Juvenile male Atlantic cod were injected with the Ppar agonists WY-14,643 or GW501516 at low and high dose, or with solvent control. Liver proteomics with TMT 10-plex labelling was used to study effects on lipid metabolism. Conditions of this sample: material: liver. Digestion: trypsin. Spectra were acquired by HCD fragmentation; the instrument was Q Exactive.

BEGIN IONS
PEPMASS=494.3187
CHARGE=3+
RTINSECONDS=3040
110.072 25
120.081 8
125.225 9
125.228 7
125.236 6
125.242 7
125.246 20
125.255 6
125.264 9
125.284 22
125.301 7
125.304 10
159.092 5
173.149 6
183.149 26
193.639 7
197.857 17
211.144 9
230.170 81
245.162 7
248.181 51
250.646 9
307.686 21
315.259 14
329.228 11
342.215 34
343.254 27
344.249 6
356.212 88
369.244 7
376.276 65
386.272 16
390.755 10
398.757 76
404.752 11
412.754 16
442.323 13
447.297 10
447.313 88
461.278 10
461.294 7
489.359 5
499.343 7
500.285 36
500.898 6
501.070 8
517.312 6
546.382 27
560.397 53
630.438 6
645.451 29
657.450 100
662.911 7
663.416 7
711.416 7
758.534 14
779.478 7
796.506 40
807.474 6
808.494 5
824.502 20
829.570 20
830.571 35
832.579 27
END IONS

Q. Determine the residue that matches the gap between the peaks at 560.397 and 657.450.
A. Between the peaks lies a gap of 97.053, matching proline (P), for which the residue mass is 97.053.

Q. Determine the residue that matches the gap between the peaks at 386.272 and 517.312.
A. They sit 131.040 apart, and that matches methionine (M) (residue mass 131.040).

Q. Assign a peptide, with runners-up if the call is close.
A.
1. [TMT6plex]-RMPPIPLAK[TMT6plex] - 0.99

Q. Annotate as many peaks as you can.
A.
183.149	internal PI-28
193.639	b1^2
211.144	internal PI
230.170	cleaved tag
250.646	b2-17^2
307.686	b3^2
329.228	y4^2
356.212	b4^2
376.276	y1
386.272	b1
412.754	b5^2
447.313	y2
461.278	b6^2
500.285	b2-17
517.312	b2
560.397	y3
657.450	y4
711.416	b4
796.506	a5
807.474	b5-17
824.502	b5

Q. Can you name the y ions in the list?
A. y1, y2, y3 and y4.

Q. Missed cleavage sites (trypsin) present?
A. 1; cleavage was missed after R1.

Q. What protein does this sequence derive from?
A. Protein disulfide-isomerase (pdia4, A0A8C5CLM6), residues 225 to 233.

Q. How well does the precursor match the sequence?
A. Error -1.5 ppm vs. calculated m/z 494.3195.